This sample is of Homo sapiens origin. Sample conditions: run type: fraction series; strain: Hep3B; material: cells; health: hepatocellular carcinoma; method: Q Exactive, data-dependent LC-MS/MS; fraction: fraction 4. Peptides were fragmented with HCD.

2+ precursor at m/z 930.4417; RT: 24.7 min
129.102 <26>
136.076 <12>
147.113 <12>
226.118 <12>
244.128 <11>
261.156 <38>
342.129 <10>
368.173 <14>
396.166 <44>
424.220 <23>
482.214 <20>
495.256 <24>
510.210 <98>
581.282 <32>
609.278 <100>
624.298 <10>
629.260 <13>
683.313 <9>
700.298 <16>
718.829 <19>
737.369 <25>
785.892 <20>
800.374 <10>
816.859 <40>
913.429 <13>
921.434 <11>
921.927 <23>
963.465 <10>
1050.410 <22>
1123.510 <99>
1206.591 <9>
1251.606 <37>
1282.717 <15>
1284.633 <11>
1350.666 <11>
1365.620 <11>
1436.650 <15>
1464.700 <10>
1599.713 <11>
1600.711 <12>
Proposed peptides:
#1 [Gln->pyro-Glu]-QFHNVKPEC[Carbamidomethyl]LEAYNK | 0.99
Mods: cyclisation to pyroglutamate on the N-terminus and carbamidomethylation on C9 | Molecular formula: C83H122N22O25S | Explained intensity: 84% | Bond coverage: 11 of 14 | Protein match: Protein NipSnap homolog 2 (NIPSNAP2, O75323) | Position in protein: 77-91 | Order taken from the database: Q1-H3, P7-E8
Peak labels:
y1-H2O 129.102
immonium Y 136.076
y1 147.113
y2-NH3 244.128
y2 261.156
a3 368.173
b3 396.166
y3 424.220
a4 482.214
y4 495.256
b4 510.210
a5 581.282
b5 609.278
y5 624.298
int(PEC[Carbamidomethyl]LE) 629.260
b11++ 683.313
int(PEC[Carbamidomethyl]LEA) 700.298
b12++ 718.829
b6 737.369
b13++ 800.374
p-H2O++ 921.434
p-NH3++ 921.927
b8 963.465
b9 1123.510
y10 1251.606
y11 1350.666
b11 1365.620
b12 1436.650
y12 1464.700
b13 1599.713
b13 isotope 1600.711